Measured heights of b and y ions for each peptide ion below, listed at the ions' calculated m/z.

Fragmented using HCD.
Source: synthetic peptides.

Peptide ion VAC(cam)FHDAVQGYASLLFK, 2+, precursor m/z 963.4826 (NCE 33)
147.113:52.5 = y1
171.113:15.0 = b2
294.181:100.0 = y2
331.143:53.0 = b3
407.265:44.4 = y3
520.349:20.3 = y4
607.381:22.8 = y5
615.271:42.1 = b5
624.777:7.0 = b11^2+
660.296:12.4 = b12^2+
678.419:16.9 = y6
724.880:19.5 = y13^2+
730.298:68.6 = b6
801.335:71.7 = b7
898.503:26.2 = y8
900.403:66.7 = b8
1026.562:24.6 = y9
1028.462:39.9 = b9
1085.483:52.9 = b10
1125.630:17.3 = y10
1196.667:30.1 = y11
1248.547:32.6 = b11
1311.694:36.2 = y12
1319.584:28.8 = b12
1406.616:25.7 = b13
1448.753:16.1 = y13
1519.700:8.3 = b14
1595.822:9.0 = y14

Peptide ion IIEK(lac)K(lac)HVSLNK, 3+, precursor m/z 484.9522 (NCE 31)
147.113:61.0 = y1
227.175:19.2 = b2
261.156:34.4 = y2
349.203:3.3 = y6^2+
356.218:1.3 = b3
374.240:5.7 = y3
447.258:3.8 = b6^2+
461.272:22.4 = y4
549.319:29.9 = y8^2+
560.340:13.3 = y5
613.841:66.7 = y9^2+
670.383:100.0 = y10^2+
697.399:23.5 = y6
897.515:19.9 = y7
1079.609:2.4 = b8
1097.631:5.9 = y8

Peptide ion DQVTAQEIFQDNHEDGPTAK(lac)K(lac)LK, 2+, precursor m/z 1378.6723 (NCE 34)
147.113:6.0 = y1
244.093:100.0 = b2
260.197:11.7 = y2
343.161:38.0 = b3
444.209:24.3 = b4
460.313:38.9 = y3
515.246:6.7 = b5
643.305:7.7 = b6
660.429:24.3 = y4
731.466:11.1 = y5
772.347:33.3 = b7
885.431:9.5 = b8
929.567:9.7 = y7
986.588:54.6 = y8
1101.615:17.2 = y9
1367.717:11.4 = y11
1481.759:12.5 = y12
1596.786:12.7 = y13
1724.845:5.3 = y14